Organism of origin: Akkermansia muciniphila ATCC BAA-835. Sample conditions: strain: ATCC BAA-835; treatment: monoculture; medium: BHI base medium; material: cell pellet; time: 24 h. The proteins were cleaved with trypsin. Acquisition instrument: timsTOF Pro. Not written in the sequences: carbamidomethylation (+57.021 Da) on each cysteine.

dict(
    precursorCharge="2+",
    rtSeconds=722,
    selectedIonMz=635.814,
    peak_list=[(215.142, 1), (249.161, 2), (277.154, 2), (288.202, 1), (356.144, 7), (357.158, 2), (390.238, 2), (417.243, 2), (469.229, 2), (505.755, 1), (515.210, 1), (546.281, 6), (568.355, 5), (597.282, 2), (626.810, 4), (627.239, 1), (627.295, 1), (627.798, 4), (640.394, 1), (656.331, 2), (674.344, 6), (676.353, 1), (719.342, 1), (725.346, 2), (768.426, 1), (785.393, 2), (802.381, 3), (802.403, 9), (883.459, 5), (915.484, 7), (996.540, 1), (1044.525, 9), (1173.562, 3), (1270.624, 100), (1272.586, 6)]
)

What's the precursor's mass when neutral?
That works out to 1269.613 Da: (m/z − 1.00728) × 2.

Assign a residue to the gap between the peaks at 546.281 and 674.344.
The peaks are 128.063 apart, matching glutamine (Q) with residue mass 128.059.

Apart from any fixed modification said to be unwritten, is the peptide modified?
None to report.

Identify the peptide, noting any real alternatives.
PEELQQEELR
Estimated confidence: 99%

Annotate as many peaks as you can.
288.202 = y2; 356.144 = b3; 417.243 = y3; 469.229 = b4; 515.210 = int(QQEE); 546.281 = y4; 597.282 = b5; 626.810 = p-18^2; 627.295 = p-17^2; 656.331 = y5-18; 674.344 = y5; 725.346 = b6; 802.403 = y6; 915.484 = y7; 1044.525 = y8; 1173.562 = y9; 1270.624 = p